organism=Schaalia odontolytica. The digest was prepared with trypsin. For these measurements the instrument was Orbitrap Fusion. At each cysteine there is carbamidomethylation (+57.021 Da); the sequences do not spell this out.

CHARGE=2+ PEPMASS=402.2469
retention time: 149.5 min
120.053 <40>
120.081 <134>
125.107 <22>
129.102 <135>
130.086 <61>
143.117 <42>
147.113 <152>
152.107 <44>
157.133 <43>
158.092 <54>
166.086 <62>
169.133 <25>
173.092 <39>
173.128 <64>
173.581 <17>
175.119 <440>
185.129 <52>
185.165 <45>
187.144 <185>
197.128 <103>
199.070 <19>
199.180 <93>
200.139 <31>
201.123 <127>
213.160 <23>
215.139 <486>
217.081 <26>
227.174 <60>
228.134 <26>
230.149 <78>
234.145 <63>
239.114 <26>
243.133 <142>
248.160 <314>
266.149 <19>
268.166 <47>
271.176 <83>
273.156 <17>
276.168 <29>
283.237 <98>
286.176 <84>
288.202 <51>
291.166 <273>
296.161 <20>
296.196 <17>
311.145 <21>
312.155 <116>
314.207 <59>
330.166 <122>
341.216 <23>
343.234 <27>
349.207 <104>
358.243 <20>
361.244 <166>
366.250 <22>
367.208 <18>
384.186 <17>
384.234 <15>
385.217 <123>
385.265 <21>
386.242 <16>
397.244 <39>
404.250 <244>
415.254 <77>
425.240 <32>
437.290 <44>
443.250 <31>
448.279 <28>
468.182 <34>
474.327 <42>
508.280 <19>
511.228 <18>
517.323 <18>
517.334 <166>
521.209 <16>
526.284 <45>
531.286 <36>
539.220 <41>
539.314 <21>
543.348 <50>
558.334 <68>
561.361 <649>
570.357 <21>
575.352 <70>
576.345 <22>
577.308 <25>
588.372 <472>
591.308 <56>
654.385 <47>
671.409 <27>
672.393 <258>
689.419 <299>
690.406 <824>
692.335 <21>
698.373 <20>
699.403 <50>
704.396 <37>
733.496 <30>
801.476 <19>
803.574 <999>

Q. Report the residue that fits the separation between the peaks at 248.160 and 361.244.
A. They sit 113.084 apart, and that matches leucine or isoleucine (L/I) (residue mass 113.084).

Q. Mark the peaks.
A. 147.113 y_1 +K; 248.160 y_2 +T; 361.244 y_3 +L; 474.327 y_4 +L; 561.361 y_5 +S; 690.406 y_6 +E; 243.133 b_2 +IE; 330.166 b_3 +S; 443.250 b_4 +L; 129.102 y_1-18; 130.086 y_1-17; 230.149 y_2-18; 343.234 y_3-18; 543.348 y_5-18; 672.393 y_6-18; 312.155 b_3-18; 425.240 b_4-18; 215.139 a_2; 415.254 a_4; 296.196 internal SLL-18; 314.207 internal SLL

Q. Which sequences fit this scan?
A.
#1 IESLLTK [almost certain]